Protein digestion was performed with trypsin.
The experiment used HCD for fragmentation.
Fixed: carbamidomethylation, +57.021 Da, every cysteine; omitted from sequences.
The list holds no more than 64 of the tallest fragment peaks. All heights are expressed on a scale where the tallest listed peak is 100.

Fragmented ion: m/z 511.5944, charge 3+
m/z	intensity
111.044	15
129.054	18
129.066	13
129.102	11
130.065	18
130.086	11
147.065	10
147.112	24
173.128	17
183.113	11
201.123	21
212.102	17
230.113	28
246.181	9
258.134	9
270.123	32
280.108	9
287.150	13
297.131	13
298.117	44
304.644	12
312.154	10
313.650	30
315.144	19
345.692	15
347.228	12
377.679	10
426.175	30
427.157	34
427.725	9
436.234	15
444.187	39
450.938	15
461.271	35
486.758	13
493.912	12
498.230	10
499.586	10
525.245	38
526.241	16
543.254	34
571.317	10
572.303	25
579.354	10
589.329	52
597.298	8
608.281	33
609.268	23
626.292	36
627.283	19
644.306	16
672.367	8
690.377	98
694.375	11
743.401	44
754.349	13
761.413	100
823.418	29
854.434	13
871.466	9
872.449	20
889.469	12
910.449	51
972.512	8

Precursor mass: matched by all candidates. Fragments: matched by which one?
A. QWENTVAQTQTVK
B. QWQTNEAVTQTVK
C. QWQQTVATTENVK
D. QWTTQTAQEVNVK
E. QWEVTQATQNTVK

Answer E: QWEVTQATQNTVK.

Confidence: 99%
Annotation:
ion	m/z
y1-H2O	129.102
y1-NH3	130.086
y1	147.112
int(VT-CO)	173.128
int(VT-H2O)	183.113
int(VT)	201.123
int(TQ-H2O)	212.102
int(TQ)	230.113
y2	246.181
a2	287.150
b2-H2O	297.131
b2-NH3	298.117
b2	315.144
y6(2+)	345.692
y3	347.228
b3-H2O	426.175
b3-NH3	427.157
y8-H2O(2+)	436.234
b3	444.187
y4	461.271
y9-H2O(2+)	486.758
b4-H2O	525.245
b4	543.254
y5-H2O	571.317
y5-NH3	572.303
y5	589.329
b5-H2O	626.292
b5	644.306
y6-H2O	672.367
y6	690.377
y7-H2O	743.401
b6-H2O	754.349
y7	761.413
y8-H2O	871.466
y8-NH3	872.449
y8	889.469
y9-H2O	972.512